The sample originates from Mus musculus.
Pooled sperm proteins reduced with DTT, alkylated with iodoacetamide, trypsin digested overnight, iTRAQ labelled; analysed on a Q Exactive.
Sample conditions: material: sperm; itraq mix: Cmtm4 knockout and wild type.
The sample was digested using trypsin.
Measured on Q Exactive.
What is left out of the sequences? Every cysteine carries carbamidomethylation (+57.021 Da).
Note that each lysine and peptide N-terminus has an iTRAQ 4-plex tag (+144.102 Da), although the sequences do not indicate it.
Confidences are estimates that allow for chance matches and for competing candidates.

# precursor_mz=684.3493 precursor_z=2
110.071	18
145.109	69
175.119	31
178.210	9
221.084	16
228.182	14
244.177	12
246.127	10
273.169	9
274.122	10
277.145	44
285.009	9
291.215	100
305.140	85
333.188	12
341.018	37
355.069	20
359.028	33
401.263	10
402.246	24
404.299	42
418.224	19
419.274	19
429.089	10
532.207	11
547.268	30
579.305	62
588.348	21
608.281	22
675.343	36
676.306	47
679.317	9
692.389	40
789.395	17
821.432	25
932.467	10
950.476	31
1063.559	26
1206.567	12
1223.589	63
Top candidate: CIEELCQK
Chance of being right: 99%
Modified residues: only the fixed ones
Elemental formula: C51[13C]6H98N14[15N]2O18S2
Error: +0.9 ppm
Share of listed intensity explained: 65%
Taxon: Mus musculus
Residues whose order the peaks leave open: none
Peak labels: {"145.109": "intact tag", "246.127": "internal LC-CO", "274.122": "internal LC", "277.145": "a1+", "291.215": "y1+", "305.140": "b1+", "401.263": "y2-H2O+", "402.246": "y2-NH3+", "418.224": "b2+", "419.274": "y2+", "532.207": "internal EELC", "547.268": "b3+", "579.305": "y3+", "675.343": "p-H2O++", "676.306": "b4+", "692.389": "y4+", "789.395": "b5+", "821.432": "y5+", "932.467": "y6-H2O+", "950.476": "y6+", "1063.559": "y7+"}